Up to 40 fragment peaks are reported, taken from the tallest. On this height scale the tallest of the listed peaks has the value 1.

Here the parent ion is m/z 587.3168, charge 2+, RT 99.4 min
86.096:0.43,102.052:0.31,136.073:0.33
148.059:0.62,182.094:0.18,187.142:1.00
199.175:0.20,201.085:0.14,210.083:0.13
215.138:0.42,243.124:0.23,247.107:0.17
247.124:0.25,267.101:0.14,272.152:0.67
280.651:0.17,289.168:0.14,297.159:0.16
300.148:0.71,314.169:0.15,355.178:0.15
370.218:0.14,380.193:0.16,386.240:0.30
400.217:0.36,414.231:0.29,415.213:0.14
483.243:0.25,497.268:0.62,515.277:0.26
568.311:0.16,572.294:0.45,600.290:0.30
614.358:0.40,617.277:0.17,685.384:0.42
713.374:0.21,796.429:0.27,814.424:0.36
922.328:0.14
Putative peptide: TIGSGVVADIIE [0.90]
Chemical formula: C51H88N12O19
Monoisotopic mass: 1172.6289 Da
Mass error: -8.4 ppm
Bond coverage: 4 of 11
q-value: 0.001
Measured neutral mass: 1172.619 Da
Matched peaks: Imm-L/I = 86.096 | y1 = 148.059 | a2 = 187.142 | b2 = 215.138 | b6-H2O = 497.268 | b6 = 515.277 | b8 = 685.384

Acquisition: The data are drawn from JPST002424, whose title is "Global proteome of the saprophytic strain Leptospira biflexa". Sample conditions: organism: Leptospira biflexa; strain: serovar Patoc strain Patoc 1 (Paris); fraction: gel section 5. Enzymatic digestion was performed using trypsin. Data were collected on Q Exactive.